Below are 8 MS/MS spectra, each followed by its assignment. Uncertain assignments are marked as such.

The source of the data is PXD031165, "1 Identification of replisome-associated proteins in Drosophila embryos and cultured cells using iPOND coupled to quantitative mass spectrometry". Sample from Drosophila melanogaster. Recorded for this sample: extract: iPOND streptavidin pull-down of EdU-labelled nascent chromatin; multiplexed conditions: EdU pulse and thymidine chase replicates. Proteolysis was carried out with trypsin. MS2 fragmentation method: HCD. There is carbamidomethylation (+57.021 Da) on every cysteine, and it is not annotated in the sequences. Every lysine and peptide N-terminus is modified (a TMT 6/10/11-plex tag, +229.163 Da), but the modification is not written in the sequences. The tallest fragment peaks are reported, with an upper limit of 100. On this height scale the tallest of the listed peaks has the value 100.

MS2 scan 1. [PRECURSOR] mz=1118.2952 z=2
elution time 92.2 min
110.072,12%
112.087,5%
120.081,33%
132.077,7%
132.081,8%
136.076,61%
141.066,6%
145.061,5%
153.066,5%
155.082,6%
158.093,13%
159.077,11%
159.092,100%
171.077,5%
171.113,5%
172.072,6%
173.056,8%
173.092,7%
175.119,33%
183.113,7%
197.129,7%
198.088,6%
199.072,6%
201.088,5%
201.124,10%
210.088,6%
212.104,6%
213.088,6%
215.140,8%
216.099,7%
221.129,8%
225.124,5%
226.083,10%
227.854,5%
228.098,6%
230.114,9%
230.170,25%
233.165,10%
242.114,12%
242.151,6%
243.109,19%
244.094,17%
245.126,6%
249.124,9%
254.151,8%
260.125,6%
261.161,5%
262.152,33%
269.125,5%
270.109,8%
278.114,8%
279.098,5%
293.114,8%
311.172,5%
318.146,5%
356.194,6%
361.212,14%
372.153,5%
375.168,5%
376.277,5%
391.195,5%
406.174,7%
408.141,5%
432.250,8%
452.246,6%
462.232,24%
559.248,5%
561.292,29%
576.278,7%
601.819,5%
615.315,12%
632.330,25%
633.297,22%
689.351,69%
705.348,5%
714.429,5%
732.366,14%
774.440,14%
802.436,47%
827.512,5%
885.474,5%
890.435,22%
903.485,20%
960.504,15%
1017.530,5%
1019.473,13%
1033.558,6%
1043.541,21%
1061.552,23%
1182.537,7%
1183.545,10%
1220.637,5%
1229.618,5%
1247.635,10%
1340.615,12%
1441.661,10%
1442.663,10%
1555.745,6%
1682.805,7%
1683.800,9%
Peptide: no peptide assigned

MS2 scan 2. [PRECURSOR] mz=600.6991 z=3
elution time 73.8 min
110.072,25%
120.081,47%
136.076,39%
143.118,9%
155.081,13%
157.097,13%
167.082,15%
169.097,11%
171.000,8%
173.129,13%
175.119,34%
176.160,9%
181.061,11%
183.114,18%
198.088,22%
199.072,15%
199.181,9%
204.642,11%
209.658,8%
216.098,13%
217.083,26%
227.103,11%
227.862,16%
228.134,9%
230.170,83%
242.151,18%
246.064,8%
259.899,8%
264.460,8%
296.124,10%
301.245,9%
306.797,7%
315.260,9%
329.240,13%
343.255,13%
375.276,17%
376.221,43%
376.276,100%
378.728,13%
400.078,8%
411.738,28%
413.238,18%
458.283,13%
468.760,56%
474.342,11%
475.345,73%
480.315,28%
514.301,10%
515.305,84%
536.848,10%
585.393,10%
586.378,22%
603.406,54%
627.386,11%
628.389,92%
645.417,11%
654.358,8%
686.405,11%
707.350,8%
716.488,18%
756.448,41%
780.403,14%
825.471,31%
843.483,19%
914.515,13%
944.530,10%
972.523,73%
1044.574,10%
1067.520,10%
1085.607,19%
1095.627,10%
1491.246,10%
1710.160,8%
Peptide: no confident match

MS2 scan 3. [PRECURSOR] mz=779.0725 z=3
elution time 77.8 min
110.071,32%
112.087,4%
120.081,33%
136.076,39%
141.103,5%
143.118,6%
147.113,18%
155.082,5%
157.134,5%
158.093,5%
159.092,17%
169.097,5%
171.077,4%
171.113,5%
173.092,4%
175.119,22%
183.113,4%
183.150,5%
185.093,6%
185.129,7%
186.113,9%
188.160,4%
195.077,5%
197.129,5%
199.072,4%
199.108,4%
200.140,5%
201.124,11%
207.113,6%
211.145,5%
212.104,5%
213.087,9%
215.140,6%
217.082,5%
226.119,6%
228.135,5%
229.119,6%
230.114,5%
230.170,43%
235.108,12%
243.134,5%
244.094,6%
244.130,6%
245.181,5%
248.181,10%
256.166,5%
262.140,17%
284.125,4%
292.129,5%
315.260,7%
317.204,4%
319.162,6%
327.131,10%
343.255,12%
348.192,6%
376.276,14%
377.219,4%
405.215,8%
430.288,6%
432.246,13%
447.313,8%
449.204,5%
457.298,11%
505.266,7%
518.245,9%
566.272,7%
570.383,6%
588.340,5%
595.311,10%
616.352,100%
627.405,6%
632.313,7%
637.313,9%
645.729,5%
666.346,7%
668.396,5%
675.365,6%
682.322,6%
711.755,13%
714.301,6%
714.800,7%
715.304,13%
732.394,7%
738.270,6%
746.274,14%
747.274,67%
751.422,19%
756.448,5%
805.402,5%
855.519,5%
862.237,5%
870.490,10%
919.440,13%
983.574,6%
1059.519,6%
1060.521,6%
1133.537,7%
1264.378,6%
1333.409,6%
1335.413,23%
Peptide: no reliable match

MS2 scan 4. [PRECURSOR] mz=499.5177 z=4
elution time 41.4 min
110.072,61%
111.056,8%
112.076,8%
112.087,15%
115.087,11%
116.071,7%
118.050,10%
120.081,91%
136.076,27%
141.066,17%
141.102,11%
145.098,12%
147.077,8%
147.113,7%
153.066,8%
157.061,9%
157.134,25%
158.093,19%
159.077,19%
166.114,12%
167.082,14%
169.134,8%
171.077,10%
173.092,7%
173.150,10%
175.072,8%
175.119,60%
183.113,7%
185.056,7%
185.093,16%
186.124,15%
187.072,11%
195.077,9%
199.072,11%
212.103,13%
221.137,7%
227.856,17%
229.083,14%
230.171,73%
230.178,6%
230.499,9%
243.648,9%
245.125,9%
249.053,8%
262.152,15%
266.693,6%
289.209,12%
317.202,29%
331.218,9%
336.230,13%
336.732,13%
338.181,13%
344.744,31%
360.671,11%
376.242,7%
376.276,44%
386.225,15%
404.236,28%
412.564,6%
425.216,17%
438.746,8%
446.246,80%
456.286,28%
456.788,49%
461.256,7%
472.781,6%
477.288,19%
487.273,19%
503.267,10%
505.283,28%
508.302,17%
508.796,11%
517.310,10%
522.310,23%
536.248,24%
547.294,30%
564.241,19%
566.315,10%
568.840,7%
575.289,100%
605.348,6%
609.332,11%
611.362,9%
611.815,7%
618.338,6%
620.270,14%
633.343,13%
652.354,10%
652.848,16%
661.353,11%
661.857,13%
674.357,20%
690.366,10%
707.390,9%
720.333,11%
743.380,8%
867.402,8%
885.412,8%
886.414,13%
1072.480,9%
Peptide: TDEVSSDASADRRK (0.80)
Fragment ions: immonium R-NH3 at 112.087 | intact tag at 230.171 | y2 2+ at 266.693 | b1 at 331.218 | y3-NH3 2+ at 336.230 | y3 2+ at 344.744 | y1 at 376.276 | b2 at 446.246 | y6-NH3 2+ at 472.781 | y7-NH3 2+ at 508.302 | a3 at 547.294 | b3 at 575.289 | y9-NH3 2+ at 609.332 | y10-H2O 2+ at 652.354 | y10-NH3 2+ at 652.848 | y10 2+ at 661.353 | y10 2+ 13C at 661.857 | b4 at 674.357 | b5-H2O at 743.380

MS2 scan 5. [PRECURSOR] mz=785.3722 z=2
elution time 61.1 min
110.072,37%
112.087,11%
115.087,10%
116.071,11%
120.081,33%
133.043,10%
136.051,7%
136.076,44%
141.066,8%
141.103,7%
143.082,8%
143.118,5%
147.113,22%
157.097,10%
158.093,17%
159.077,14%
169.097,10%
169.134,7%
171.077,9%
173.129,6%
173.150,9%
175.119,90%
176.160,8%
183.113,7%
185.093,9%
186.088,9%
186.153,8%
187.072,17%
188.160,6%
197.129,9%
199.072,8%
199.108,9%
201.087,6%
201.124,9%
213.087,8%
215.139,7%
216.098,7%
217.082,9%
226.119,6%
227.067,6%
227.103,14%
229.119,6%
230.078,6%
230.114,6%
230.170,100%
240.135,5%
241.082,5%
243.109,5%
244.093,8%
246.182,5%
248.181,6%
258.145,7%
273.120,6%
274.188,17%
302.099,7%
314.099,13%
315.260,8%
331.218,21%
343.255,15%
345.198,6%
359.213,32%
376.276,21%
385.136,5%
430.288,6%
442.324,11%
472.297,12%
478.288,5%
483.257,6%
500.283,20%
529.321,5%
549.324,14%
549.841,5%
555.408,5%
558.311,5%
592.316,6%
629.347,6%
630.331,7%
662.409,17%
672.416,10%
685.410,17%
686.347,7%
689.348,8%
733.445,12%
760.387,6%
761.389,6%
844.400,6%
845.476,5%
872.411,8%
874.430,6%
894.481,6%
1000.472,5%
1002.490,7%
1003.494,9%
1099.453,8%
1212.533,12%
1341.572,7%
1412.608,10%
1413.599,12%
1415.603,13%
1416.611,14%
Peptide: ELGCAGGQFMDR (0.90)
Bond coverage: 8 of 11
Protein match: Nicotinate phosphoribosyltransferase (Naprt, Q9VQX4)
Fragment ions: immonium R-NH3 at 112.087 | immonium F at 120.081 | immonium C(cam) at 133.043 | y1-NH3 at 158.093 | y1 at 175.119 | int(AGG) at 186.088 | intact tag at 230.170 | int(GGQ) at 243.109 | y2-NH3 at 273.120 | a1 at 331.218 | b1 at 359.213 | b2 at 472.297 | b3 at 529.321 | b4 at 689.348 | b5 at 760.387 | b7 at 874.430 | b8 at 1002.490 | b8 13C at 1003.494

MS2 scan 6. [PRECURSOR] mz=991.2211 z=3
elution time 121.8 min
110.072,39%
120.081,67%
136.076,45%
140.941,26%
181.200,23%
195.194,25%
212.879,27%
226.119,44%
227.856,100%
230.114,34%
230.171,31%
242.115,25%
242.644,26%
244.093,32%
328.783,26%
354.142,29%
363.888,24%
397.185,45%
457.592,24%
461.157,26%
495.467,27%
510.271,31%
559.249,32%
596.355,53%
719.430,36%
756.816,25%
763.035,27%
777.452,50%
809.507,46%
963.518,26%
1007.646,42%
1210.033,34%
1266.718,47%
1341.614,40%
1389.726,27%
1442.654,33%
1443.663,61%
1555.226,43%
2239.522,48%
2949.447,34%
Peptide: unassigned

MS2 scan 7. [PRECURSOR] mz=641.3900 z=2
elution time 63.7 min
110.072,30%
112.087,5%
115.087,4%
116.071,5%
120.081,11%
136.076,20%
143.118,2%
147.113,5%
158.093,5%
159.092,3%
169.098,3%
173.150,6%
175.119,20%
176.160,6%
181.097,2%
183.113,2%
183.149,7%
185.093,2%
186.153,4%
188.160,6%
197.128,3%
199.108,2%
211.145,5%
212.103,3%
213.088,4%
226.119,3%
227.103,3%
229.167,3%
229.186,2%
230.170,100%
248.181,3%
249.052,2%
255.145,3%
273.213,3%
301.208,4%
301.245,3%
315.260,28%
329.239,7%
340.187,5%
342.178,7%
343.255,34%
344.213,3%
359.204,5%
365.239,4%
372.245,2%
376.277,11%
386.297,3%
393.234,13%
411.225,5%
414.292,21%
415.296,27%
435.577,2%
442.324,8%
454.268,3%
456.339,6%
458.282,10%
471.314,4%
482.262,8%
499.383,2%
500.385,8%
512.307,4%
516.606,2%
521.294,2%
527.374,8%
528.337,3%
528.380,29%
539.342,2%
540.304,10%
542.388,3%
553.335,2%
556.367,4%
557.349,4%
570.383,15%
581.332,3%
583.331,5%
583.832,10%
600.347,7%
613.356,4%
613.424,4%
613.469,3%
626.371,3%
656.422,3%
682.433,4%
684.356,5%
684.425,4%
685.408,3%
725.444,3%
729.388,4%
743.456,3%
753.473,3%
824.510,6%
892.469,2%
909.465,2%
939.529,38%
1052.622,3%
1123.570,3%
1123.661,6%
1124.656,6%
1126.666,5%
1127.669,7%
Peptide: IPLEAAVPSR (0.85)
Bond coverage: 7 of 9
Protein match: Poly(A) RNA polymerase, mitochondrial (MTPAP, O46102)
Fragment ions: immonium R-NH3 at 112.087 | y1-NH3 at 158.093 | y1 at 175.119 | intact tag at 230.170 | a1 at 315.260 | int(PLE) at 340.187 | y3-NH3 at 342.178 | b1 at 343.255 | y3 at 359.204 | int(PLEA) at 411.225 | int(PLEAA) at 482.262 | int(PLEAAV) at 581.332 | y6 at 600.347 | b4 at 682.433 | y7 at 729.388 | b5 at 753.473 | b6 at 824.510 | y9 at 939.529

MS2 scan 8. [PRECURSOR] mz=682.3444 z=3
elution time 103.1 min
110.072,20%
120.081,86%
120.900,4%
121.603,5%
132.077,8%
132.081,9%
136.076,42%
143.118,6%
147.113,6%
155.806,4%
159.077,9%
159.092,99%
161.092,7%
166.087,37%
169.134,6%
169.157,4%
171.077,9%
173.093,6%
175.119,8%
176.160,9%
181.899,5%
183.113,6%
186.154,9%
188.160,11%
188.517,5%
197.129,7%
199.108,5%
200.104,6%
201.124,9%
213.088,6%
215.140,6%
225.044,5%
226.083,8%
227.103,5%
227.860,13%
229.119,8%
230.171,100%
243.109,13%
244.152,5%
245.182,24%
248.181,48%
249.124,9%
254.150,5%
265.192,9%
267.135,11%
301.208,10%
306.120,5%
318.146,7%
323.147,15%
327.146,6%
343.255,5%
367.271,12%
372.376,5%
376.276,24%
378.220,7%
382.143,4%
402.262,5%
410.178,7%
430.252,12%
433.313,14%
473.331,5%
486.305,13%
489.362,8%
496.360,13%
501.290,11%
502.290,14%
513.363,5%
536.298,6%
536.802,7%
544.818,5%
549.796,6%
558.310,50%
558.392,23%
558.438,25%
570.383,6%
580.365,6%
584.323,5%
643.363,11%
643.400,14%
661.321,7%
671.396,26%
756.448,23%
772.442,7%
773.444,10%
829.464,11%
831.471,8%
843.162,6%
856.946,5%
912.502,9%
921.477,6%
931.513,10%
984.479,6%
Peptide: unknown